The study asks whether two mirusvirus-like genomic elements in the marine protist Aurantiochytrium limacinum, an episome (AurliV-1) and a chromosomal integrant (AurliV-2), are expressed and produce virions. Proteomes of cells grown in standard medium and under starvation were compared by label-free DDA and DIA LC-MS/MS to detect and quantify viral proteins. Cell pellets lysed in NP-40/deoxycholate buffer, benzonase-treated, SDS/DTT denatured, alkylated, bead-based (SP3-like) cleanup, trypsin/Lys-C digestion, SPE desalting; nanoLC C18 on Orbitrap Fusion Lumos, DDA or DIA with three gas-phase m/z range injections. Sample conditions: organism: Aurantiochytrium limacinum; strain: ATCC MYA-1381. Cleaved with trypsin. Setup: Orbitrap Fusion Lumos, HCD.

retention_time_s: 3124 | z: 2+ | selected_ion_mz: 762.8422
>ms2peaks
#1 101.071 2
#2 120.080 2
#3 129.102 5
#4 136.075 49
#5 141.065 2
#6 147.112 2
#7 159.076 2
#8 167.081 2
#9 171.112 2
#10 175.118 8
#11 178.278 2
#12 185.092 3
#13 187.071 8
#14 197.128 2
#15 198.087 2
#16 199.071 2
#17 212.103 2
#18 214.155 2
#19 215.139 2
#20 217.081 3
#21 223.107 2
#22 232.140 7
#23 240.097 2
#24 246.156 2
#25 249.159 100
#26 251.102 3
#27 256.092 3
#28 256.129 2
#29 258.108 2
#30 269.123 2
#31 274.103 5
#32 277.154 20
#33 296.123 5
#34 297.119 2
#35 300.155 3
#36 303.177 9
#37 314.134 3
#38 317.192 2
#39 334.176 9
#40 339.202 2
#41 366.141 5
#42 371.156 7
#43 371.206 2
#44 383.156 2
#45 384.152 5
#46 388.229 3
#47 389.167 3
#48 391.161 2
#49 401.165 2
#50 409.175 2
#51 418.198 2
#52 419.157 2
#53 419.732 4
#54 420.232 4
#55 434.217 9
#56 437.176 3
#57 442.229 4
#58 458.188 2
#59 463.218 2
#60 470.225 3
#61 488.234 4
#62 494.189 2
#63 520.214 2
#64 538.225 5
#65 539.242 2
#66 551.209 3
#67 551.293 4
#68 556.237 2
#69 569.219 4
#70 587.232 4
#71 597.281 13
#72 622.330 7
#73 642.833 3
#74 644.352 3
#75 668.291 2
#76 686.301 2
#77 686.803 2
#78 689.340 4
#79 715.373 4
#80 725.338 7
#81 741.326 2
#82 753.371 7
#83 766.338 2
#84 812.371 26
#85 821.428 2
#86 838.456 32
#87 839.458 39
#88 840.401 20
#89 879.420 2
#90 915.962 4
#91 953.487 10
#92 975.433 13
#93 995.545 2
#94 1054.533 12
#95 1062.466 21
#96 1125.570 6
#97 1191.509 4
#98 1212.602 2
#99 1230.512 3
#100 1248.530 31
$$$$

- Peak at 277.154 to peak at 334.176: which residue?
  They sit 57.022 apart, and that matches glycine (G) (residue mass 57.021).

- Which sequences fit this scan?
  1. YIGESYAQYM[Oxidation]AGR - very high, 99%

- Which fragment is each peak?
  101.071 → immonium Q
136.075 → immonium Y
159.076 → internal GE-CO
171.112 → internal IG
175.118 → y1
187.071 → internal GE
199.071 → internal ES-H2O
217.081 → internal ES
223.107 → internal SY-CO
232.140 → y2
249.159 → a2
251.102 → internal SY
256.092 → internal GES-H2O
274.103 → internal GES
277.154 → b2
300.155 → internal IGE
303.177 → y3
334.176 → b3
463.218 → b4
741.326 → y6
766.338 → b7-H2O
812.371 → y7
975.433 → y8
1062.466 → y9
1191.509 → y10
1230.512 → y11-H2O
1248.530 → y11

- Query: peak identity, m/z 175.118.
  m/z 175.118 is identified as y1, representing the last residue (R), charge 1+.

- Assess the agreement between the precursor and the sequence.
  We calculate m/z 762.8430, so the error is -1.1 ppm.